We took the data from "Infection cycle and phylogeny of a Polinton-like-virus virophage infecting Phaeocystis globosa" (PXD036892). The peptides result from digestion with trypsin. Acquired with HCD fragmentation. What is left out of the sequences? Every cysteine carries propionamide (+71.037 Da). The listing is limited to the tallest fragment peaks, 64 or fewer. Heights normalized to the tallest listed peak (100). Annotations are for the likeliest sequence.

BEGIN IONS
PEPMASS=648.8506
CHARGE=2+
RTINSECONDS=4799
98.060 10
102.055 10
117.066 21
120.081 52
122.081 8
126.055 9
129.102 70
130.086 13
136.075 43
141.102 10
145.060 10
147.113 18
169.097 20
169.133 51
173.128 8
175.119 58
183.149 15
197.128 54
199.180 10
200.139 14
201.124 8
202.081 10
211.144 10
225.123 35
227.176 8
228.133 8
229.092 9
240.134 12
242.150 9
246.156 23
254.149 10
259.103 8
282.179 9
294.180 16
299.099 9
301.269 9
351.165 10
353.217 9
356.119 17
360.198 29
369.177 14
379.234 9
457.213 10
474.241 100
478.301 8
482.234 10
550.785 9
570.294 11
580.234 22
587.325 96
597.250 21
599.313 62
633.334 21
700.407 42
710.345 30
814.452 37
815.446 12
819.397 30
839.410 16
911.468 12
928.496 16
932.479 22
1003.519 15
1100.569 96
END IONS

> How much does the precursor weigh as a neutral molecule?
From (m/z − 1.00728) × 2 we get 1295.687 Da.

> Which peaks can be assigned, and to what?
1100.57: y10
599.31: y11++
175.12: y1
197.13: b2
120.08: F immonium
169.13: a2
819.40: y7
932.48: y8
633.33: y5
294.18: b3
1003.52: y9
102.06: E immonium
379.23: internal PPAL
282.18: internal PAL
550.79: y10++
242.15: internal ALG
478.30: b5

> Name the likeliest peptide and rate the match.
VPPALGEPVFDR
Match probability: 0.99

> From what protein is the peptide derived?
Chorismate synthase (PANT1444_LOCUS21661, A0A7S0NGB0, Phaeocystis antarctica), residues 311 to 322.

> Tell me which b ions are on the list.
b2, b3 and b5.

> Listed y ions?
y1, y5, y7, y8, y9, y10 and y11.